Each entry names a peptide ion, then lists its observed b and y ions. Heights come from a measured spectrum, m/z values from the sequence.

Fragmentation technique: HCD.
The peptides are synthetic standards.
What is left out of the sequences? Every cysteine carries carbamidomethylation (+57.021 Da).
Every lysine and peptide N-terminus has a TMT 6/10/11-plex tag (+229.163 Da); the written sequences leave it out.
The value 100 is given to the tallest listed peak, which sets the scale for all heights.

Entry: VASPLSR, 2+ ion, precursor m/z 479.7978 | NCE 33
175.119 <100> (y1)
262.151 <6> (y2)
329.239 <48> (b1)
400.276 <22> (b2)
472.288 <20> (y4)
487.308 <96> (b3)
559.320 <17> (y5)
630.357 <77> (y6)
697.445 <80> (b5)
784.477 <57> (b6)

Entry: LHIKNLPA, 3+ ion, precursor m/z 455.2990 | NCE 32
187.108 <90> (y2)
240.660 <12> (b2(2+))
297.202 <4> (b3(2+))
300.192 <3> (y3)
343.254 <12> (b1)
475.831 <23> (b4(2+))
480.313 <38> (b2)
532.853 <100> (b5(2+))
589.395 <48> (b6(2+))
593.397 <1> (b3)
771.493 <1> (y5)

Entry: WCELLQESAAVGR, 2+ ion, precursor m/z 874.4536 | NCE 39
175.119 <84> (y1)
232.140 <26> (y2)
331.209 <18> (y3)
402.246 <16> (y4)
416.250 <59> (b1)
473.283 <13> (y5)
560.315 <66> (y6)
576.280 <28> (b2)
689.358 <25> (y7)
705.323 <90> (b3)
817.416 <39> (y8)
818.407 <100> (b4)
930.500 <36> (y9)
931.491 <84> (b5)
1043.584 <41> (y10)
1059.549 <30> (b6)
1172.627 <21> (y11)
1188.592 <15> (b7)
1275.624 <8> (b8)
1332.658 <64> (y12)
1346.661 <8> (b9)
1417.698 <11> (b10)
1573.788 <18> (b12)

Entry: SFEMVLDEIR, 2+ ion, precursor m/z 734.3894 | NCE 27
175.119 <29> (y1)
288.203 <100> (y2)
317.202 <15> (b1)
417.246 <69> (y3)
464.271 <7> (b2)
532.273 <4> (y4)
593.313 <19> (b3)
645.357 <5> (y5)
724.354 <13> (b4)
744.425 <5> (y6)
823.422 <25> (b5)
875.466 <12> (y7)
936.506 <13> (b6)
1004.508 <7> (y8)
1051.533 <64> (b7)
1151.577 <11> (y9)
1180.576 <59> (b8)
1293.660 <13> (b9)

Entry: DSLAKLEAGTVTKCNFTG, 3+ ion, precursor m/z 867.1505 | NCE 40
177.087 <5> (y2)
324.155 <2> (y3)
345.197 <100> (b1)
432.229 <61> (b2)
487.308 <60> (b5(2+))
543.850 <27> (b6(2+))
545.313 <53> (b3)
608.371 <53> (b7(2+))
616.350 <47> (b4)
643.890 <18> (b8(2+))
672.400 <20> (b9(2+))
722.924 <22> (b10(2+))
772.458 <10> (b11(2+))
822.982 <9> (b12(2+))
955.487 <12> (y6)
973.608 <11> (b5)
992.551 <4> (y14(2+))
1056.535 <13> (y7)
1086.692 <4> (b6)
1155.603 <5> (y8)
1215.735 <8> (b7)
1313.672 <8> (y10)
1384.709 <7> (y11)
1513.752 <3> (y12)
1644.957 <3> (b12)

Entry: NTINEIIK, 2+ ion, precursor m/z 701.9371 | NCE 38
344.213 <59> (b1)
376.276 <100> (y1)
445.261 <66> (b2)
489.360 <57> (y2)
558.345 <31> (b3)
602.444 <29> (y3)
672.388 <26> (b4)
731.486 <15> (y4)
801.430 <58> (b5)
845.529 <25> (y5)
914.514 <31> (b6)
958.613 <9> (y6)
1027.599 <14> (b7)
1059.661 <8> (y7)

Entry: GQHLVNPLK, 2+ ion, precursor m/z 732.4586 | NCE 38
287.192 <16> (b1)
333.200 <5> (b4(2+))
376.276 <62> (y1)
382.734 <3> (b5(2+))
415.250 <48> (b2)
439.756 <9> (b6(2+))
488.282 <3> (b7(2+))
489.360 <8> (y2)
552.309 <84> (b3)
586.413 <100> (y3)
665.393 <69> (b4)
700.456 <58> (y4)
764.462 <46> (b5)
799.524 <35> (y5)
878.505 <51> (b6)
912.608 <17> (y6)
975.557 <4> (b7)
1049.667 <9> (y7)
1088.641 <7> (b8)

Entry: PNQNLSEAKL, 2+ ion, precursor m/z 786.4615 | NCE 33
441.266 <21> (b2)
489.360 <24> (y2)
560.397 <43> (y3)
569.324 <26> (b3)
683.367 <23> (b4)
689.440 <18> (y4)
720.914 <100> (b9(2+))
776.472 <37> (y5)
796.451 <24> (b5)
883.484 <11> (b6)
889.556 <12> (y6)
1003.599 <17> (y7)
1012.526 <29> (b7)
1083.563 <9> (b8)
1245.700 <7> (y9)

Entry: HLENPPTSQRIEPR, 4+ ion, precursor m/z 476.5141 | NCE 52
175.119 <37> (y1)
184.118 <9> (b1(2+))
240.660 <1> (b2(2+))
272.172 <45> (y2)
305.182 <2> (b3(2+))
367.229 <100> (b1)
401.214 <5> (y3)
443.249 <3> (y7(2+))
480.313 <14> (b2)
493.773 <3> (y8(2+))
514.298 <9> (y4)
542.299 <7> (y9(2+))
609.356 <6> (b3)
723.399 <3> (b4)

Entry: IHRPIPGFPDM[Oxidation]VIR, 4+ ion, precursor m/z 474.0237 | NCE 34
175.119 <11> (y1)
288.203 <12> (y2)
318.711 <3> (b3(2+))
343.254 <3> (b1)
367.237 <1> (b4(2+))
373.697 <29> (y6(2+))
387.271 <14> (y3)
423.779 <15> (b5(2+))
472.306 <4> (b6(2+))
480.313 <1> (b2)
500.816 <100> (b7(2+))
534.307 <10> (y4)
574.351 <51> (b8(2+))
649.334 <12> (y5)
680.390 <16> (b10(2+))
746.387 <8> (y6)
753.908 <1> (b11(2+))
846.551 <1> (b5)
1000.625 <2> (b7)

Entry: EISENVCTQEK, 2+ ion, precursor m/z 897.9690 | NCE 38
359.213 <100> (b1)
376.276 <48> (y1)
472.297 <37> (b2)
505.318 <24> (y2)
559.329 <21> (b3)
633.377 <15> (y3)
688.371 <24> (b4)
734.425 <15> (y4)
802.414 <37> (b5)
894.455 <22> (y5)
901.483 <17> (b6)
993.524 <7> (y6)
1061.513 <5> (b7)
1107.567 <7> (y7)
1162.561 <2> (b8)
1236.609 <2> (y8)
1290.620 <2> (b9)
1323.641 <5> (y9)
1419.662 <1> (b10)
1436.725 <2> (y10)

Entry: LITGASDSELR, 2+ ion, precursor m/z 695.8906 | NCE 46
175.119 <100> (y1)
288.203 <78> (y2)
343.254 <80> (b1)
417.246 <4> (y3)
456.338 <27> (b2)
504.278 <41> (y4)
557.386 <11> (b3)
614.407 <22> (b4)
619.305 <2> (y5)
685.445 <9> (b5)
706.337 <1> (y6)
772.477 <3> (b6)
834.395 <3> (y8)
887.504 <7> (b7)
935.443 <2> (y9)
974.536 <1> (b8)

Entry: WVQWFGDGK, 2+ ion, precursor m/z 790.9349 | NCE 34
376.276 <7> (y1)
416.250 <53> (b1)
433.297 <100> (y2)
515.318 <45> (b2)
548.324 <7> (y3)
605.346 <33> (y4)
643.377 <47> (b3)
752.414 <33> (y5)
829.456 <22> (b4)
938.493 <27> (y6)
976.524 <10> (b5)
1033.546 <3> (b6)
1066.552 <21> (y7)
1148.573 <33> (b7)
1165.620 <22> (y8)
1205.594 <2> (b8)